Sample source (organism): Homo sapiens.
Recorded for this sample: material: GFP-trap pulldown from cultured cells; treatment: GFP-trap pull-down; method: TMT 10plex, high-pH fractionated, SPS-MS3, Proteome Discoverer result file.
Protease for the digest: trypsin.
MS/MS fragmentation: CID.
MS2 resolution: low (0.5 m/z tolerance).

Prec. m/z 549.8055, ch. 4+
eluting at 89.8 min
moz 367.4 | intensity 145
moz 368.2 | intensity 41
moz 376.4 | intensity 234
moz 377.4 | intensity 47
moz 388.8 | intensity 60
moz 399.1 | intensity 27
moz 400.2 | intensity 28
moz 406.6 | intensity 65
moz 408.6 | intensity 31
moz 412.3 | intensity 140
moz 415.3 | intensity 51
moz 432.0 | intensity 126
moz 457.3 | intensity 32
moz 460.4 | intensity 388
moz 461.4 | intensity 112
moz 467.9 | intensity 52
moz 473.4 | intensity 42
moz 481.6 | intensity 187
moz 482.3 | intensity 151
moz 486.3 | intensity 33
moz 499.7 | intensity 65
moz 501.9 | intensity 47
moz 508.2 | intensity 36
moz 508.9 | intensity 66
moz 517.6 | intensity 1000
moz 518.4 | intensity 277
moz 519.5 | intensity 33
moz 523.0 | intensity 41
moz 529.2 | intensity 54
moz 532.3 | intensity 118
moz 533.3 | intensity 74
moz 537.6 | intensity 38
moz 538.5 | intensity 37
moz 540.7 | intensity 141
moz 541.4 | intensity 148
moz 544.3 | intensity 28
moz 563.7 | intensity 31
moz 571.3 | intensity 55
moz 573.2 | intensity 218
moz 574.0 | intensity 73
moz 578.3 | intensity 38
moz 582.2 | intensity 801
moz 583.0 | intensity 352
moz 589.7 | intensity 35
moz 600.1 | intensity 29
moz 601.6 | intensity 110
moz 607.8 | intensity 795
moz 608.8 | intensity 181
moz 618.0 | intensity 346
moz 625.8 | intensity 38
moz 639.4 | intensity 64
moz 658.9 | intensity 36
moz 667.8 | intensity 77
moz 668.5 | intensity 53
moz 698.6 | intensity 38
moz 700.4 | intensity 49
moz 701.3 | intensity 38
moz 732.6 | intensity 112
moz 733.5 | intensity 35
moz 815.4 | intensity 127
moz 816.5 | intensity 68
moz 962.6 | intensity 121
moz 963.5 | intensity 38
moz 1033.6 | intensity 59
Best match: (tmt)-EVLEDFAEDGEK(tmt)K(tmt) (very strong, 99%)
Modified residues: a TMT 6/10/11-plex tag on the N-terminus, a TMT 6/10/11-plex tag on K12 and a TMT 6/10/11-plex tag on K13
Elemental formula: C89[13C]12H161N18[15N]3O32
Error: -0.1 ppm
Explained intensity: 49%
Backbone bonds with an ion: 8 of 12
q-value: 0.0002
Protein: Dynamin-like GTPase OPA1, mitochondrial (OPA1, O60313)
Peak annotations:
367.4	y2(2+)
376.4	y1
377.4	y1 M+1
412.3	y7(3+)
432.0	y3(2+)
460.4	y4(2+)
481.6	b6(2+)
517.6	b7(2+)
582.2	b8(2+) or y6(2+)
618.0	y7(2+)
700.4	b4
732.6	b11(2+)
815.4	b5
816.5	b5 M+1
962.6	b6
963.5	b6 M+1
1033.6	b7